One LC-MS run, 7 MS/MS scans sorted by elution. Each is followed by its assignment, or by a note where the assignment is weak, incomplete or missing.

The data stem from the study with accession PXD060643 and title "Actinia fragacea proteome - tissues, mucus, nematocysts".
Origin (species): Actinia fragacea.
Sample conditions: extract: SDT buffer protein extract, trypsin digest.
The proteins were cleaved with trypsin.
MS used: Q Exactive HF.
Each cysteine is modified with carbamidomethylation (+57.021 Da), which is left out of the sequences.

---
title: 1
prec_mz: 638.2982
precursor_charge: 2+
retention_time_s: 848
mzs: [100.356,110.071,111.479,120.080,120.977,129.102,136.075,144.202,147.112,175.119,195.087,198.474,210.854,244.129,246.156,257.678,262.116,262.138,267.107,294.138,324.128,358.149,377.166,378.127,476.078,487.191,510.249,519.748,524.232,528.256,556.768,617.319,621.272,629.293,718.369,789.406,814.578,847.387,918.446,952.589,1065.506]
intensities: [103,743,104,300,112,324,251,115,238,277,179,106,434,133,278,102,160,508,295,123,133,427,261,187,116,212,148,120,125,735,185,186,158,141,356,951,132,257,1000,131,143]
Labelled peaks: imm H 110.071; imm Y 136.075; y1 175.119; int GH 195.087; y2 246.156; int HE 267.107; int GHE 324.128; b3 358.149; b4 487.191; y9-17^2+ 519.748; y9^2+ 528.256; y10^2+ 556.768; y5 617.319; precursor-18^2+ 629.293; y6 718.369; y7 789.406; y8 918.446
Suggested sequence: YGHEATVEE[Methyl]AR (confidence 45%); or YGHEATVE[Methyl]EAR (confidence 40%)
Same sequence; the site is what is uncertain.
Protein match: Aminopeptidase (LOC116307796, A0A6P8J852)

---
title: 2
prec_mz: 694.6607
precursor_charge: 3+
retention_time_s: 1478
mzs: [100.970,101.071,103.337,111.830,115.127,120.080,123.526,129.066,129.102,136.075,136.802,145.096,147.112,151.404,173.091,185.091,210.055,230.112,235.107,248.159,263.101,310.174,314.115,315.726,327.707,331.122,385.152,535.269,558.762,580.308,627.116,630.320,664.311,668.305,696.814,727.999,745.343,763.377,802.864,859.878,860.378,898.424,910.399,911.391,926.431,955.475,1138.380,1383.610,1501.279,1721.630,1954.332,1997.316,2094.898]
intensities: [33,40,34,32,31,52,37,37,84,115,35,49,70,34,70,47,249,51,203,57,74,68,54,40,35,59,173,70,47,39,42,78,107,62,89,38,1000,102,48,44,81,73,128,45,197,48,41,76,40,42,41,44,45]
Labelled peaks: a2 101.071; b2 129.066; y1-18 129.102; imm Y 136.075; y1 147.112; b3 230.112; y2 248.159; y5 535.269; y6 664.311; y7 763.377; y13 1383.610
Suggested sequence: GATPN[Deamidated]GKAPDGSTYVEASETK as its M+1 isotope (confidence 90%)
Modified residues: deamidation on N5
Elemental formula: C87H137N23O36
Share of listed intensity explained: 18%
Protein match: Myotrophin-like (LOC116286781, A0A6P8GY91)

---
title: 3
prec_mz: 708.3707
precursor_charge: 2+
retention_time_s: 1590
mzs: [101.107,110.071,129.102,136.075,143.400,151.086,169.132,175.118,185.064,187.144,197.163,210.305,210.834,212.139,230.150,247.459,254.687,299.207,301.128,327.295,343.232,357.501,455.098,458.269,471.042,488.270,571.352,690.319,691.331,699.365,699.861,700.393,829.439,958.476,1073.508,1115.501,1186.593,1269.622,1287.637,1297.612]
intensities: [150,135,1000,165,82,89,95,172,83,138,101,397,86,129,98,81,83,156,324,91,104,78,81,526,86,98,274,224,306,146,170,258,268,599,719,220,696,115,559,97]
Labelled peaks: -
Suggested sequence: unidentified

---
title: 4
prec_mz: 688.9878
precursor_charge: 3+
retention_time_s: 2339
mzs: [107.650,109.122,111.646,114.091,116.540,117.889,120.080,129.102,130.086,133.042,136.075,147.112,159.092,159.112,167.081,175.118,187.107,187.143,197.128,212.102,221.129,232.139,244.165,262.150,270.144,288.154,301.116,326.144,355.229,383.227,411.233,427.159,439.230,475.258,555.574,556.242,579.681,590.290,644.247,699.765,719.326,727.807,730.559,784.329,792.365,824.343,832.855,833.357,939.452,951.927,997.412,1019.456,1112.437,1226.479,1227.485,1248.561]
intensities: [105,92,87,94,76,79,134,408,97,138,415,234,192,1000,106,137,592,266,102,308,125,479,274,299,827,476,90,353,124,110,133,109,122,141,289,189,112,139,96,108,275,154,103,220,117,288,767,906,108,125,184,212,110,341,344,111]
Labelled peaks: imm Y 136.075; a2 159.112; y1 175.118; b2 187.107; int PN 212.102; y2 232.139; b3-18 270.144; b3 288.154; int PNN 326.144; b4-18 383.227; int LPNN 439.230; y4 475.258; y5 590.290; y6 719.326; y13^2+ 784.329; y14-17^2+ 824.343; y14^2+ 832.855; y14^2+ M+1 833.357; y8 997.412; y9 1112.437; y10 1226.479; y10 M+1 1227.485
Suggested sequence: SVTLPNNLNDYDEDKDGR (confidence 99%)
Modified residues: none
Elemental formula: C85H133N25O35
Share of listed intensity explained: 63%
Protein match: Uncharacterized protein LOC116306956 (LOC116306956, A0A6P8J6W2)

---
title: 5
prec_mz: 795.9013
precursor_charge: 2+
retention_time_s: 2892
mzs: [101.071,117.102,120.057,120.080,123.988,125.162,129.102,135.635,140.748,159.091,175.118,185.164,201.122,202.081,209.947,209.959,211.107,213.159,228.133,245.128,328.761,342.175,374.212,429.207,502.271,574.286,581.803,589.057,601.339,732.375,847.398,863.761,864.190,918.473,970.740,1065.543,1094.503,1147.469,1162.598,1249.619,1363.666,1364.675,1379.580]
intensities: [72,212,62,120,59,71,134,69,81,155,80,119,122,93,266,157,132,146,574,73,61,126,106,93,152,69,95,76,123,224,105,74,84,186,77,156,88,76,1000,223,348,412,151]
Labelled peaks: imm Q 101.071; imm F 120.080; y1 175.118; int NS 202.081; b2-17 211.107; b2 228.133; int PF 245.128; b3 342.175; y3 374.212; b4 429.207; y4 502.271; y10^2+ 581.803; y5 601.339; y6 732.375; y8 918.473; y9 1065.543; y10 1162.598; y11 1249.619; y12 1363.666; y12 M+1 1364.675
Suggested sequence: VQNSPFSVMVQAQR (confidence 90%)
Modified residues: none
Elemental formula: C68H111N21O21S
Share of listed intensity explained: 64%
Protein match: Filamin-A-like (LOC116305872, A0A6P8IWE9)

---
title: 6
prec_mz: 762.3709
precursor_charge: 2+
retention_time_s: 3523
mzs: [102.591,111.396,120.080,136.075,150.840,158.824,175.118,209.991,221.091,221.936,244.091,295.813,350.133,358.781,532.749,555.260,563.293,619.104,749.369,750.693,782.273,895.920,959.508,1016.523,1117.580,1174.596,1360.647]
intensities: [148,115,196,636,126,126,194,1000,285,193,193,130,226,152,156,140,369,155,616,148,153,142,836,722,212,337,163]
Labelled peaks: imm Y 136.075; y1 175.118; b2 221.091; int GEG 244.091; b3 350.133; y5 563.293; y6 749.369; y8 959.508; y9 1016.523; y10 1117.580; y11 1174.596; y13 1360.647
Suggested sequence: YGEGTGPIWMSGLR (confidence 99%)
Modified residues: none
Elemental formula: C68H102N18O20S
Share of listed intensity explained: 61%

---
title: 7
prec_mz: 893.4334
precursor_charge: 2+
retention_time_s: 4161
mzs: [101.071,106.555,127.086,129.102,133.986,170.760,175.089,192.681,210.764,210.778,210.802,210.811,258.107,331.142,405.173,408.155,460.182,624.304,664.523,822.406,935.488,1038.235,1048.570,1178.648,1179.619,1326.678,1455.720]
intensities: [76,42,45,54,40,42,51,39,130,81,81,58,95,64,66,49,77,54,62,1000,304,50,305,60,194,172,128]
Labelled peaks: imm Q 101.071; a2 175.089; int QE 258.107; b3 331.142; int QEF 405.173; int EFM 408.155; b4 460.182; y6 624.304; y8 822.406; y9 935.488; y10 1048.570; y11 1179.619; y12 1326.678; y13 1455.720
Suggested sequence: AMQEFMLLPTGASSFR (confidence 90%)
Modified residues: none
Elemental formula: C79H124N20O23S2
Share of listed intensity explained: 77%
Protein match: Enolase (LOC116297526, A0A6P8I1G4)